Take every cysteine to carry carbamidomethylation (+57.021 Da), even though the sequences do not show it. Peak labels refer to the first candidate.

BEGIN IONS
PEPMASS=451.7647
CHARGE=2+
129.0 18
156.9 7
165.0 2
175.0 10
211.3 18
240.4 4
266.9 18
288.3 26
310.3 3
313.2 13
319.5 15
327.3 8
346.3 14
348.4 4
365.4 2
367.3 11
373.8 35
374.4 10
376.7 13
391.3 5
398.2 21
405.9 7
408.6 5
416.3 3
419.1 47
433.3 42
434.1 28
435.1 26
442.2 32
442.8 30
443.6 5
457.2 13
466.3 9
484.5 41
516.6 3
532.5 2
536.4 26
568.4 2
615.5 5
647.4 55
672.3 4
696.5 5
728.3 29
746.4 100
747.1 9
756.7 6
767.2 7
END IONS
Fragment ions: a2 = 129.0; y1 = 175.0; y4++ = 266.9; y2 = 288.3; y6++ = 373.8; y3 = 419.1; precursor-H2O++ = 442.8; b5-H2O = 466.3; y5 = 647.4; b7 = 728.3; y6 = 746.4
Sequence: GVVDLMLR (90%)
Modifications: none | Molecular formula: C39H71N11O11S | Intensity explained: 47% | Cleavages seen: 6 of 7 | Neutral mass: 901.515 Da | Residues the ladder does not order: G1-V2

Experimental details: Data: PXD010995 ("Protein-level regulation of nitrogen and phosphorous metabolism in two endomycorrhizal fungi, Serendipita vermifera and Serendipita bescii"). In terms of species, the sample is from Serendipita vermifera MAFF 305830. The proteins underwent trypsin digestion. The fragment scans are low resolution (about ±0.5 m/z).